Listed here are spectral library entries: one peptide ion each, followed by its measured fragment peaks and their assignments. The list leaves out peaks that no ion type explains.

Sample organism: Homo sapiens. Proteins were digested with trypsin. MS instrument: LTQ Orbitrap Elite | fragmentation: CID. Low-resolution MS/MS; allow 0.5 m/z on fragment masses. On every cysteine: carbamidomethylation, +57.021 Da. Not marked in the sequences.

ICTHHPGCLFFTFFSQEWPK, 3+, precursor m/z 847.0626
430.3 ... 14 [y3]
612.4 ... 38 [b10^2]
686.1 ... 50 [b11^2]
736.2 ... 21 [b12^2]
774.3 ... 27 [y6]
775.2 ... 13 [y6 13C]
810.1 ... 54 [b13^2]
883.7 ... 21 [b14^2]
921.6 ... 30 [y7]
922.5 ... 13 [y7 13C]
991.4 ... 17 [b16^2]
1014.8 ... 23 [y16^2]
1055.8 ... 89 [b17^2]
1068.5 ... 33 [y8]
1133.9 ... 17 [y18^2]
1148.7 ... 100 [b18^2]
1169.6 ... 13 [y9]
Estimated probability: 99%

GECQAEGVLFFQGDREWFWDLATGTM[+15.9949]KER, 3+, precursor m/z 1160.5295
831.5 ... 18 [b8]
838.5 ... 24 [y7]
909.6 ... 17 [y8]
944.5 ... 15 [b9]
971.5 ... 29 [y15^2]
1022.5 ... 48 [y9]
1057.7 ... 23 [y17^2]
1078.9 ... 19 [b18^2]
1122.0 ... 21 [y18^2]
1195.0 ... 16 [y19^2]
1268.7 ... 59 [y20^2]
1323.7 ... 39 [y11]
1325.3 ... 87 [y21^2]
1371.9 ... 81 [b23^2]
1374.9 ... 36 [y22^2]
1403.3 ... 100 [y23^2]
1468.1 ... 85 [y24^2]
1503.5 ... 64 [y25^2]
1823.8 ... 14 [b16]
Estimated probability: 99%

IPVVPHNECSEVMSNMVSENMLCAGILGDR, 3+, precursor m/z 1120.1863
460.3 ... 32 [y4]
630.3 ... 30 [y6]
701.5 ... 27 [y7]
847.7 ... 20 [b15^2]
861.4 ... 100 [y8]
862.3 ... 39 [y8 13C]
913.4 ... 33 [b16^2]
962.5 ... 18 [b17^2]
974.6 ... 51 [y9]
975.6 ... 26 [y9 13C]
1061.9 ... 18 [b19-NH3^2 or b19-H2O^2]
1193.3 ... 33 [b21^2]
1219.6 ... 55 [y11]
1220.6 ... 22 [y11 13C]
1249.8 ... 46 [b22^2]
1262.7 ... 13 [b11]
1329.9 ... 14 [b23^2]
1348.7 ... 24 [y12]
1349.8 ... 19 [y12 13C]
1361.5 ... 15 [b12]
1362.6 ... 15 [b12 13C]
1365.3 ... 27 [b24^2]
1435.7 ... 59 [y13]
1450.4 ... 58 [b26^2]
1497.8 ... 12 [b27-H2O^2]
1507.2 ... 55 [b27^2]
Estimated probability: 99%